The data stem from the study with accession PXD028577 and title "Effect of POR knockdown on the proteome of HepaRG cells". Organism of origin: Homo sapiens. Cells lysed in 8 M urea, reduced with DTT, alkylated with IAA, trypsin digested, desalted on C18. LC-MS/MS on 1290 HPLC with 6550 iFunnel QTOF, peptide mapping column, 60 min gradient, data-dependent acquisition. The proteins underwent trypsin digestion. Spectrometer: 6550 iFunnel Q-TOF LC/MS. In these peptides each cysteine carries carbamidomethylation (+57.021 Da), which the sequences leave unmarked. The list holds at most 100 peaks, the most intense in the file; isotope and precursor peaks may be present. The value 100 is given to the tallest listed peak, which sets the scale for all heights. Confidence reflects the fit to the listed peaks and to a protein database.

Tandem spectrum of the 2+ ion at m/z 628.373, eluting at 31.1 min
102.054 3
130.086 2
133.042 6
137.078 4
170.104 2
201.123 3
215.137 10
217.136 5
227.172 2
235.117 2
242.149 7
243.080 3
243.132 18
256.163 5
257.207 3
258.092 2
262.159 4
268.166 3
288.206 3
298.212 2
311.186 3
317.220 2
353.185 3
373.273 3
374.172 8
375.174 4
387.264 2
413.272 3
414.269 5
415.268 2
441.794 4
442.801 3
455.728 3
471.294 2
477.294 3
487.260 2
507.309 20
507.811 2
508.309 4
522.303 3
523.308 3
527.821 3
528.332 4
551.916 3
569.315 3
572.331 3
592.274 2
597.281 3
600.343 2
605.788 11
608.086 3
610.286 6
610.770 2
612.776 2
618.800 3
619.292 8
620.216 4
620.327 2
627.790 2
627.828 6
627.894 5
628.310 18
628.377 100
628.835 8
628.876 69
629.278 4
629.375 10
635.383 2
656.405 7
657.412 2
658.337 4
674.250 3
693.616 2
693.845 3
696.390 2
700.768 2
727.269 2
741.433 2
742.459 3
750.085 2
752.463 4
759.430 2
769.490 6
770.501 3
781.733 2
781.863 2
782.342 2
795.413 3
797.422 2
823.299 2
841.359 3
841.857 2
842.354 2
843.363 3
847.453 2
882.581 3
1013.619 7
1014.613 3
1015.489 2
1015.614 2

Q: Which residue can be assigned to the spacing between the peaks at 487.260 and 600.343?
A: The gap amounts to 113.083; the matching residue is leucine or isoleucine (L/I) at residue mass 113.084.

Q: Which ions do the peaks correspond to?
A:
ion	m/z
y3 +GLK	317.220
y4 +P	414.269
y6 +NK	656.405
y7 +L	769.490
y8 +I	882.581
y8(2+)	441.794
y9 +M	1013.619
y9(2+)	507.309
b2 +LE	243.132
b3 +M	374.172
b4 +I	487.260
b5 +L	600.343
y1-NH3	130.086
y7-NH3	752.463
a2	215.137
precursor(2+)	628.377
int. PGL	268.166
E immonium	102.054
b3+i	375.174
y9(2+)+i	507.811
precursor(2+)+i	628.876
precursor(2+)+2i	629.375
y6+i	657.412
y7+i	770.501
y9+i	1014.613
y9+2i	1015.614

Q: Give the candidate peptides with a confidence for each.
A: LEMILNKPGLK (prob. 99%)